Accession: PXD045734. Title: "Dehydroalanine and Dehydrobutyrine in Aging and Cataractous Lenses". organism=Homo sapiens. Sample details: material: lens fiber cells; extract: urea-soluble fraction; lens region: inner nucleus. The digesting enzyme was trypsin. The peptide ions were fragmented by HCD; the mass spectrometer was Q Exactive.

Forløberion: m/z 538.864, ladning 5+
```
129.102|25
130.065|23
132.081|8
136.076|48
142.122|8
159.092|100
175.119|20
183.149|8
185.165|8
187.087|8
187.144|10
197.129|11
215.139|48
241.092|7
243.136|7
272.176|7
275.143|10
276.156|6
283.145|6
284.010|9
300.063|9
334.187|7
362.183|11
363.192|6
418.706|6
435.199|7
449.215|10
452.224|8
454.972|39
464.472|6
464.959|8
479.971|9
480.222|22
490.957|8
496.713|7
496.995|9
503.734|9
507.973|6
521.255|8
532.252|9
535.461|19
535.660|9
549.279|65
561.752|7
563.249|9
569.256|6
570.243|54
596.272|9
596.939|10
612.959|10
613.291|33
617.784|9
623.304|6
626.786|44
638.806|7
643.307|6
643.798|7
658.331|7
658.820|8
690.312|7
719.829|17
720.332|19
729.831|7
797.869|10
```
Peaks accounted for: 175.119 [y1+], 452.224 [y3+], 549.279 [y4+], 275.143 [y4++], 496.713 [y7++], 570.243 [y8++], 626.786 [y9++], 719.829 [y10++], 797.869 [y12++], 243.136 [b2+], 435.199 [y3-NH3+], 532.252 [y4-NH3+], 617.784 [y9-H2O++], 362.183 [b3-H2O+], 449.215 [b4-H2O+], 418.706 [b7-H2O++], 215.139 [a2+], 535.461 [precursor-NH3^5], 136.076 [Y immonium], 159.092 [W immonium], 535.660 [precursor-NH3^5 iso1], 720.332 [y10++ iso1]
First choice: EIHSC(cam)KVLEGVWIFYELPNYR with a potassium ion in place of a proton (+37.956 Da) (unlocalised)
Assignment confidence: 40%
Could also be: nothing close
Precursor neutral mass: 2689.284 Da